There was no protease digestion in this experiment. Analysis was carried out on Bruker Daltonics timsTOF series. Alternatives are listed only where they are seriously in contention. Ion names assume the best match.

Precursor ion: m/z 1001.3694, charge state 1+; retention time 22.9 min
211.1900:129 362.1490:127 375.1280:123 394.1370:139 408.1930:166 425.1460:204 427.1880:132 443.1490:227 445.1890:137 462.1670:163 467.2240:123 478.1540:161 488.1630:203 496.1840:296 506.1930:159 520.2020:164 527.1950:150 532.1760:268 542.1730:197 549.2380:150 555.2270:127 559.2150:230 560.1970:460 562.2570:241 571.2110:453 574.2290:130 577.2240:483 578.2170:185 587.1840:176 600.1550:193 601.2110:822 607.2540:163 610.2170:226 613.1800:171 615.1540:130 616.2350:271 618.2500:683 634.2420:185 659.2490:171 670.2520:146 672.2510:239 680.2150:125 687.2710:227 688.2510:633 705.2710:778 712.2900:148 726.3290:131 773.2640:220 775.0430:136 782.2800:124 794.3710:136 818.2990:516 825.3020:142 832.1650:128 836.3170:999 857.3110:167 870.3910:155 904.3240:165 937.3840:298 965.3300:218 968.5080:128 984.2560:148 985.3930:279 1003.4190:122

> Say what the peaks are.
ion	m/z
y4+	425.1460
y5+ +A	496.1840
y6+ +N	610.2170
b4+	506.1930
b5+ +A	577.2240
b6+ +G	634.2420
b7+ +A	705.2710
b8+ +M	836.3170
b4-H2O+	488.1630
b5-H2O+	559.2150
b5-NH3+	560.1970
b6-H2O+	616.2350
b7-H2O+	687.2710
b7-NH3+	688.2510
b8-H2O+	818.2990

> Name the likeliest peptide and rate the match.
EFDNAGAMM[Oxidation]
P(correct): 90%
Competing matches: EFDNAGAM[Oxidation]M (10%)
Same sequence; the site is what is uncertain.

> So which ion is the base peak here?
You are looking at b8+ at m/z 836.3170, which corresponds to the first 8 residues (EFDNAGAM), charge 1+.

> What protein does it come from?
Serine/threonine-protein phosphatase PP1-alpha catalytic subunit (PPP1CA, P62136), residues 275 to 283; it is shared, with other genes numbering 1.

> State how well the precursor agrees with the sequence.
The deviation from the calculated m/z of 1001.3703 is -0.9 ppm.